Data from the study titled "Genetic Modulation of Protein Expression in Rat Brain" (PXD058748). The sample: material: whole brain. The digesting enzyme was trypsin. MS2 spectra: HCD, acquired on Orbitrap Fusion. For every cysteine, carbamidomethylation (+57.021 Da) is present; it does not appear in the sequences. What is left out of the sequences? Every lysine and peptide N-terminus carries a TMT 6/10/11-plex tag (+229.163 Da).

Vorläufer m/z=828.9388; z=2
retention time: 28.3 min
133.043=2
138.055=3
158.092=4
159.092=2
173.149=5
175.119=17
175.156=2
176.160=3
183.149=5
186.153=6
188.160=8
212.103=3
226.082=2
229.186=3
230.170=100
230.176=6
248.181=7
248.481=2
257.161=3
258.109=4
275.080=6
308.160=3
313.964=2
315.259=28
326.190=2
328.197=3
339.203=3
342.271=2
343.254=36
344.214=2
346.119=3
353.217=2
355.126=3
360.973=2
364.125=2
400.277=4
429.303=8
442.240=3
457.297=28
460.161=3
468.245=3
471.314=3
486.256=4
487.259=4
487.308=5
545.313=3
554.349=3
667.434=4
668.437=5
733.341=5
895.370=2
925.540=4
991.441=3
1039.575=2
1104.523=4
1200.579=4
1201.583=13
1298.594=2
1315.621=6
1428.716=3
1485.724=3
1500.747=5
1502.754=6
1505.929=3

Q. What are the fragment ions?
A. y(1)+ +R at 175.119, y(6)+ at 733.341, y(10)+ at 1200.579, b(1)+ +L at 343.254, b(2)+ +N at 457.297, b(3)+ +P at 554.349, b(4)+ +L at 667.434, y(1)-NH3+ at 158.092, y(2)-NH3+ at 257.161, y(3)-NH3+ at 328.197, y(4)-NH3+ at 442.240, a(1)+ at 315.259, a(2)+ at 429.303, int. PLQ at 339.203, int. CNA at 346.119, int. NCNA at 460.161, int. PLQE at 468.245, C(cam) immonium at 133.043, tag ion at 230.170

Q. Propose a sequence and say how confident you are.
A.
  LNPLQENCNAVR - secure

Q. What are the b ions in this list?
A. b1, b2, b3 and b4.

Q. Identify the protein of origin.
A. Endosomal transmembrane epsin interactor 2 (Entrep2, A0ABK0LRU4), residues 207 to 218.

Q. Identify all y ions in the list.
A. y1, y6 and y10.